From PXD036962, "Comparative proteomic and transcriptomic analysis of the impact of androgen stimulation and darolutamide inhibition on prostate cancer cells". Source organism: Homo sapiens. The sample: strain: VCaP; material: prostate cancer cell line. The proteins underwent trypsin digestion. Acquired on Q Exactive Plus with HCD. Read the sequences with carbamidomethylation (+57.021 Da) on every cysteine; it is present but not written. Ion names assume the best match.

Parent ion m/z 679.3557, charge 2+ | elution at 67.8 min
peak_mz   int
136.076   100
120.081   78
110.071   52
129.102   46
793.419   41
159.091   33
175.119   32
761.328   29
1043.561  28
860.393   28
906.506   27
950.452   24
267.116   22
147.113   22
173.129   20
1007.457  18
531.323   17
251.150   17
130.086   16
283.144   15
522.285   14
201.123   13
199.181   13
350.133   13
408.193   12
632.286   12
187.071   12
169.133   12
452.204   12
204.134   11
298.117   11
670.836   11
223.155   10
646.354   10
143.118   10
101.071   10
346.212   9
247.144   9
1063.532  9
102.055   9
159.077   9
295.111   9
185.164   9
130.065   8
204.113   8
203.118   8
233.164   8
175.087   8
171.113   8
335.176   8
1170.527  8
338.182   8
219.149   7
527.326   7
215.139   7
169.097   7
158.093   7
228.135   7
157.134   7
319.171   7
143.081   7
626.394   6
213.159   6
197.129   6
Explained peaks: 101.07 immonium Q; 110.07 immonium H; 120.08 immonium F; 158.09 y(1)-NH3; 159.09 immonium W; 175.12 y(1); 298.12 b(2)-NH3; 319.17 y(3); 452.20 b(3); 522.29 y(9)++; 531.32 y(5); 646.35 y(6); 670.84 prec-NH3++; 793.42 y(7); 906.51 y(8); 1043.56 y(9)
Peptide matches: {"WQHLFDVIGSR": 0.99}
Mods: none; Chemical formula: C63H92N18O16; Theoretical neutral mass: 1356.6939 Da; Precursor mass error: +2.2 ppm; Intensity explained: 37%; Organism: Homo sapiens; Measured neutral mass: 1356.697 Da